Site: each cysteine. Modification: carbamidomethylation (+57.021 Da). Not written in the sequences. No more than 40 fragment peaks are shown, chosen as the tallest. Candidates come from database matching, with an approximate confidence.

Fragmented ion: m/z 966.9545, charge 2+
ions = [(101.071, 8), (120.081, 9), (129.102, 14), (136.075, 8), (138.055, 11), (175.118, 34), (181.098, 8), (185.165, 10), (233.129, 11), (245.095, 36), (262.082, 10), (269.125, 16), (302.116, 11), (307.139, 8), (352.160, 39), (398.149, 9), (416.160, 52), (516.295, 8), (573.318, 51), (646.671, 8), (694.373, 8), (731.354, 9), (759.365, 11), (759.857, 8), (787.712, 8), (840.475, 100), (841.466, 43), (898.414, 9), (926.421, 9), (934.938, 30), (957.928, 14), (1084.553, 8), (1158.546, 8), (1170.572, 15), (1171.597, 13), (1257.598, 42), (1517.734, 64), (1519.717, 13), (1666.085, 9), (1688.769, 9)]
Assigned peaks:
136.08: imm(Y)
175.12: y1
181.10: b2-CH4SO
245.10: b2
269.13: internal-PGN
302.12: b3
352.16: b4-CH4SO
398.15: b4-H2O
416.16: b4
516.30: y4
573.32: y5
759.37: y14 2+
840.48: y8
1517.73: y14
Likeliest peptide: M[Oxidation]PGNPYSSNEPGIGPLMR - 0.90
Modified residues: oxidation on M1
Formula: C82H129N23O27S2
Precursor mass error: +3.9 ppm
Matched intensity: 56%
Bonds covered: 7 of 17
Protein: E3 ubiquitin-protein ligase UBR4 (UBR4, Q5T4S7)
Location: 4367-4384
Precursor neutral mass: 1931.894 Da
Stretches of unproven order: M1-P2, P5-E10, P11-I13, P15-M17

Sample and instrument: This one is from Homo sapiens. Recorded for this sample: strain: primary erythroid progenitor (CFU-E) cells; material: whole cell lysate; clinical group: healthy donor; treatment: unstimulated, growth factor deprived; method: label-free LC-MS/MS, Q Exactive. Digestion of the proteins employed trypsin. Fragmentation was done with HCD.